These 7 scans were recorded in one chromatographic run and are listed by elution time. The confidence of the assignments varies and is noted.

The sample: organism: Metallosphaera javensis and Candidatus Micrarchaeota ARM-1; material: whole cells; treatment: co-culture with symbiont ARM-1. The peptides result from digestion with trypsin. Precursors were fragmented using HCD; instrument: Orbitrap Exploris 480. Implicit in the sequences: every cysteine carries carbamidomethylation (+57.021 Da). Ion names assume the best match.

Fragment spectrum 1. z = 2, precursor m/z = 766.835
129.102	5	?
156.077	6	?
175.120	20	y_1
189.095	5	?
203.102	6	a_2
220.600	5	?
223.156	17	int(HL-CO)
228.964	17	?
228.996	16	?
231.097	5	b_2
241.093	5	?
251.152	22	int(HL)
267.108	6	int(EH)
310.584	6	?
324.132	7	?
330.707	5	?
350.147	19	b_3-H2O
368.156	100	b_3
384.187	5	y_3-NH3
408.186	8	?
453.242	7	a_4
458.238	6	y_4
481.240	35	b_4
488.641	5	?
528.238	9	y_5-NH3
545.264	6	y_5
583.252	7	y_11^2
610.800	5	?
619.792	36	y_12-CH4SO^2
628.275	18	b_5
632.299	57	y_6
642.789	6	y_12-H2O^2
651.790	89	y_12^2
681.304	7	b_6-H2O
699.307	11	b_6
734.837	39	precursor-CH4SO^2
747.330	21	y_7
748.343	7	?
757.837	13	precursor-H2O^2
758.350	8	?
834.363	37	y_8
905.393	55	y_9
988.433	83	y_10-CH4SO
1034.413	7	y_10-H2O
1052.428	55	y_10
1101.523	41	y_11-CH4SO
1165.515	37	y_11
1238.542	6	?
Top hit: TEHLM[Oxidation]ASN[Deamidated]SSGPER (high)

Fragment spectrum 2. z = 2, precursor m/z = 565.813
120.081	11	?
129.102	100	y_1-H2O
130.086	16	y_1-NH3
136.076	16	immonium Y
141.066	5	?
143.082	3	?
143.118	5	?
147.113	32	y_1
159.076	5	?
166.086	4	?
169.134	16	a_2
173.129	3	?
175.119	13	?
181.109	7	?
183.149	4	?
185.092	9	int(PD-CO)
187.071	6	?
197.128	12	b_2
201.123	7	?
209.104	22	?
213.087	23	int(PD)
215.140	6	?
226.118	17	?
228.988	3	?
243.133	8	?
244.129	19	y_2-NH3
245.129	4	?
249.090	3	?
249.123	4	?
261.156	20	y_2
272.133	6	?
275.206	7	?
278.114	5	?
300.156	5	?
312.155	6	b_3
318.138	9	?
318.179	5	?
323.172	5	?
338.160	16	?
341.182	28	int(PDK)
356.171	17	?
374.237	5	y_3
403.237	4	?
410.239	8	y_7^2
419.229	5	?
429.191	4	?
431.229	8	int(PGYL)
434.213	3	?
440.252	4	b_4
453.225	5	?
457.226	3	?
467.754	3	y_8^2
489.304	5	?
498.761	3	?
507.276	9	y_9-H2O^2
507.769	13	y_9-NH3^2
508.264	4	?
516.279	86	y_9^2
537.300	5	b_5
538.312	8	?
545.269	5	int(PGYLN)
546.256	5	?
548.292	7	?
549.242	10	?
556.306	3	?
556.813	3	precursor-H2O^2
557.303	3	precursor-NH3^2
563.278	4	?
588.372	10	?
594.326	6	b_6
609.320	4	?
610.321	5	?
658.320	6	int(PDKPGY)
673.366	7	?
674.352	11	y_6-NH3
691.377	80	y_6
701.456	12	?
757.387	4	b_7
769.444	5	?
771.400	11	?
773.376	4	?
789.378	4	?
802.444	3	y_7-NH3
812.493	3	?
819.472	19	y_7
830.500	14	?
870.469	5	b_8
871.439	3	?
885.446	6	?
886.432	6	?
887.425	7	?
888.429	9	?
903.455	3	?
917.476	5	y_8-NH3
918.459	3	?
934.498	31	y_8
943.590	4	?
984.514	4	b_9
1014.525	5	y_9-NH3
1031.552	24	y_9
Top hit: VPDKPGYLNK (high)

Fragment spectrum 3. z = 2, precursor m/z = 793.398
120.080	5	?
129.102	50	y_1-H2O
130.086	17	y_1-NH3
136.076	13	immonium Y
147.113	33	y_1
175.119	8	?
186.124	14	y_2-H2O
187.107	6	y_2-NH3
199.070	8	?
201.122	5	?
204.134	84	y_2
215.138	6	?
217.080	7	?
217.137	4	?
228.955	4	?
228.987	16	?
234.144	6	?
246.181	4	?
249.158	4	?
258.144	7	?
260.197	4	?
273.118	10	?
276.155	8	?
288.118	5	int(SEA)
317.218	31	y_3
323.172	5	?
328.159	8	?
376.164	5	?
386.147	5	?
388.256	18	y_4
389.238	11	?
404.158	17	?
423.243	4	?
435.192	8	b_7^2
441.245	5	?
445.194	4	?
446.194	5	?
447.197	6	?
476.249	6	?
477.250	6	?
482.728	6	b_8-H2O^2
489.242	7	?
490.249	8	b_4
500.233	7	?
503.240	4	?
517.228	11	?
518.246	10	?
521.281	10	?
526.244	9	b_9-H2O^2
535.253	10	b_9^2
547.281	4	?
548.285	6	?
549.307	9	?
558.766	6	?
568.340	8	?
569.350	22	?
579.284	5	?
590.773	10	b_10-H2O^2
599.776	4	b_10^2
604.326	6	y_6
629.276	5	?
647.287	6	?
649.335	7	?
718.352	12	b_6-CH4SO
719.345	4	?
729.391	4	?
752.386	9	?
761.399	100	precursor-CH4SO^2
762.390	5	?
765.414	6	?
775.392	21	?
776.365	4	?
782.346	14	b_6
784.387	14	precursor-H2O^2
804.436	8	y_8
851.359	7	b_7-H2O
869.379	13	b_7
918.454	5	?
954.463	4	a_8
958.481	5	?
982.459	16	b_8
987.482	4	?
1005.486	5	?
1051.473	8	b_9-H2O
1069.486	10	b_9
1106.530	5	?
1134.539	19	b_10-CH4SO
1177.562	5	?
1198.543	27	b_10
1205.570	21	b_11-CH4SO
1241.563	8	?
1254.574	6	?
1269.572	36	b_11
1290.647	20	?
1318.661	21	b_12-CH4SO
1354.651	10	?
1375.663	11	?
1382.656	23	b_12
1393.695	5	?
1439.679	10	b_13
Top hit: RVSM[Oxidation]YD[Methyl]SLSEALGK (medium) or R[Methyl]VSM[Oxidation]YDSLSEALGK (very low)
Localization is not certain.

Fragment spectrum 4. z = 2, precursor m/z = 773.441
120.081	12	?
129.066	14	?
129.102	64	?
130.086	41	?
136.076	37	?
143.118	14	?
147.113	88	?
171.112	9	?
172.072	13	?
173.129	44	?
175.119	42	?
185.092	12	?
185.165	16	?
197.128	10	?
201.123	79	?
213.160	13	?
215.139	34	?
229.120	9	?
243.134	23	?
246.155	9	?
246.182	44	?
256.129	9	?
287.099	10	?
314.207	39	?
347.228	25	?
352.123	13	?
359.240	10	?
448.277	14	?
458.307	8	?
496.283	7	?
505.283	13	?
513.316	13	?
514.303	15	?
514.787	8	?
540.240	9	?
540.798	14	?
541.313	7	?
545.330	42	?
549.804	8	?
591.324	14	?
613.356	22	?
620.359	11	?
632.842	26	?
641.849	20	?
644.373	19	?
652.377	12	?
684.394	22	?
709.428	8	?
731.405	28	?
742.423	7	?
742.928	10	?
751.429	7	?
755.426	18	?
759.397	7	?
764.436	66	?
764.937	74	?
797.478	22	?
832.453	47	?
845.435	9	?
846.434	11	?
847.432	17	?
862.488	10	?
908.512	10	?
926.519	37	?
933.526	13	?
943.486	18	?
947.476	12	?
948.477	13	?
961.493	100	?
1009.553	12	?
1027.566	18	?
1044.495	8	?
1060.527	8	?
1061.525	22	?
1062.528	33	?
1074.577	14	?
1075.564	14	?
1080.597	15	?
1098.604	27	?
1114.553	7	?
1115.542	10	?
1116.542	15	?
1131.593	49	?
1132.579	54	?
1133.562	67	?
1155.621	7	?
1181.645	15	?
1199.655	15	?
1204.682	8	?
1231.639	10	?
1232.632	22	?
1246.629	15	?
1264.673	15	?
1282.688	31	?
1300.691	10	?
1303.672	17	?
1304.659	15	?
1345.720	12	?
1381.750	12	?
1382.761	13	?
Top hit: not identified

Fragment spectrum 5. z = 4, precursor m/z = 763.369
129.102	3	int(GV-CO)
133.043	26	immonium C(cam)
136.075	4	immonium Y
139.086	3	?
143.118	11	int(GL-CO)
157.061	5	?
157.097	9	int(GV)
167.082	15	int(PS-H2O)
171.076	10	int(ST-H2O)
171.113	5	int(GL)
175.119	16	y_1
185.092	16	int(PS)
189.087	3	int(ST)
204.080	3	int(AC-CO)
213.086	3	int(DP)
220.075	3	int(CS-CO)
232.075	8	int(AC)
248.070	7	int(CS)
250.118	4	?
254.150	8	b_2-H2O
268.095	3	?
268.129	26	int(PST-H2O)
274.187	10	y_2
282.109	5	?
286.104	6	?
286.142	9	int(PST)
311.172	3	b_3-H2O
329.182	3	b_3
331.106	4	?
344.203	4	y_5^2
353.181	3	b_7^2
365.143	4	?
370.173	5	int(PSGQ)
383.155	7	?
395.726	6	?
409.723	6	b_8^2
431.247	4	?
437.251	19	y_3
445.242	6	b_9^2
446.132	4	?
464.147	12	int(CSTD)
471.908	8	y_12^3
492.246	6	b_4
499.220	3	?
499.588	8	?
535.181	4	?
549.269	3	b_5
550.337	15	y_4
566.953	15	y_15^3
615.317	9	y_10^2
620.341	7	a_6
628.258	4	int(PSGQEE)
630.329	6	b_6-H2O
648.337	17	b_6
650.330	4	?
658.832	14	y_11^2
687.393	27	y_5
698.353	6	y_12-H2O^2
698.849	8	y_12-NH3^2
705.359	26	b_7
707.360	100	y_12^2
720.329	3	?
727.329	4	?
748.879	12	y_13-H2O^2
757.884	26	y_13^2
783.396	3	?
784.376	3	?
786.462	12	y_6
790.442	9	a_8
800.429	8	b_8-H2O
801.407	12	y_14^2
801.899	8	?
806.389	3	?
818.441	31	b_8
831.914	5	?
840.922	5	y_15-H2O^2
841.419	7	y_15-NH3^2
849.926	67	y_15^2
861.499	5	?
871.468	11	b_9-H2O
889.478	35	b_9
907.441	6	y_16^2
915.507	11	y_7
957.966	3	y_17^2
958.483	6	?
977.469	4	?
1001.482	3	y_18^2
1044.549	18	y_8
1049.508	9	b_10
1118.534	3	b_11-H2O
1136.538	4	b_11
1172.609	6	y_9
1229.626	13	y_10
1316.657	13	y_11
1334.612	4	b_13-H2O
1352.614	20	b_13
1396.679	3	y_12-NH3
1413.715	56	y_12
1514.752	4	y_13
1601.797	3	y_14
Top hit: EK[Methyl]GYGVGLACSTDPSTPSGQEEVHLYVR (medium) or E[Methyl]KGYGVGLACSTDPSTPSGQEEVHLYVR (very low)
Localization is not certain.

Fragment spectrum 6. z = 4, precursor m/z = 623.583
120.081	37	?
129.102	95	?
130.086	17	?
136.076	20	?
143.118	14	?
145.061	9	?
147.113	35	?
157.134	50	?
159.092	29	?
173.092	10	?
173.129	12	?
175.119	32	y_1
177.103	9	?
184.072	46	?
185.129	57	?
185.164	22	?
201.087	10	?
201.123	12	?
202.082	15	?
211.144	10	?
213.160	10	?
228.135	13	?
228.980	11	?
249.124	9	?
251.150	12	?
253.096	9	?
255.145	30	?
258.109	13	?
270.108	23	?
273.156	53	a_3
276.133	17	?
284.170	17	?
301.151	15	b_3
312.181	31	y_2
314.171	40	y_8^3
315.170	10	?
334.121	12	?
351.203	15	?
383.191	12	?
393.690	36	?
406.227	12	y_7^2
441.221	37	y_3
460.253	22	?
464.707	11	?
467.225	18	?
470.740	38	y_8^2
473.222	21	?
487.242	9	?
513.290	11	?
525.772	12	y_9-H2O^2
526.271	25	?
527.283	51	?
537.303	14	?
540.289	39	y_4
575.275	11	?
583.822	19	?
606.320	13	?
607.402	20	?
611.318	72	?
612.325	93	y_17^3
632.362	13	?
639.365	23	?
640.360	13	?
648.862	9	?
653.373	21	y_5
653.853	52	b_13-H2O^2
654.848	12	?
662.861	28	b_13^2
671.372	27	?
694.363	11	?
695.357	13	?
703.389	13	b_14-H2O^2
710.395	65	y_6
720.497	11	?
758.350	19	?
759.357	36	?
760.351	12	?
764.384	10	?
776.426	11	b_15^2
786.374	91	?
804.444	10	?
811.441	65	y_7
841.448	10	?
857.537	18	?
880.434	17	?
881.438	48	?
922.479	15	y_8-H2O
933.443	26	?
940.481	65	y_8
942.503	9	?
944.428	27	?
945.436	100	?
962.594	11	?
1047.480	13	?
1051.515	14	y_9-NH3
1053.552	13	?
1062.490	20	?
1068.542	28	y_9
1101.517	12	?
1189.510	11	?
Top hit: KGDKVEP[Oxidation]GDILGVVQETGLVEHR (low)

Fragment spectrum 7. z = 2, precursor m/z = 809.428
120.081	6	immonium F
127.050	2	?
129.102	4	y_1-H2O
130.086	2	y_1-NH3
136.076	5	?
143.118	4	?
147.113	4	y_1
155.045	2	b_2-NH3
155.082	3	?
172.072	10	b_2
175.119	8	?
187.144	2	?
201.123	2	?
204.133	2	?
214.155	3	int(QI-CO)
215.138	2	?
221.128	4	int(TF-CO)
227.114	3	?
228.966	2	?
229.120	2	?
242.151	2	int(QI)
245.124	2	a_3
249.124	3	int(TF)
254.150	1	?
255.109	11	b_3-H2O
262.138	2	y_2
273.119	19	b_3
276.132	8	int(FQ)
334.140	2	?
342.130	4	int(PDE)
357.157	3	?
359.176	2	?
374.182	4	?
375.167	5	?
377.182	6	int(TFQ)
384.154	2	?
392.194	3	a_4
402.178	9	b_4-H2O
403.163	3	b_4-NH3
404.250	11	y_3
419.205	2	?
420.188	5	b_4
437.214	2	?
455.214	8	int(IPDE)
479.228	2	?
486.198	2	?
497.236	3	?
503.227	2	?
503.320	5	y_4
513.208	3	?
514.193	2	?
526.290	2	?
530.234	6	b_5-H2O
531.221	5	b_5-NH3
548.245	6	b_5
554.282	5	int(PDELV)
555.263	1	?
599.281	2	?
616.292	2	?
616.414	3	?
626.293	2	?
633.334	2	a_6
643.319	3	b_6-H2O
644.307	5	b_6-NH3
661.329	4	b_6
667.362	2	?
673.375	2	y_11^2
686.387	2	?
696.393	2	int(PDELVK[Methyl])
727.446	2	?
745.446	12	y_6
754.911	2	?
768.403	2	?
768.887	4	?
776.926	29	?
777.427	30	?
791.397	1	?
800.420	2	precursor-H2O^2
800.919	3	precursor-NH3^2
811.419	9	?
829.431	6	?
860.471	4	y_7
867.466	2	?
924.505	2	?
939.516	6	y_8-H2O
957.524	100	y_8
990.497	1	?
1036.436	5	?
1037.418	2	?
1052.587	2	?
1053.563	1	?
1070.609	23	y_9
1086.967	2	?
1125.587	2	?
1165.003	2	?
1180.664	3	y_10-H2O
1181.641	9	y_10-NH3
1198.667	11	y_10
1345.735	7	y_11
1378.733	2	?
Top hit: GNTFQIPDELVK[Methyl]DK (fairly high)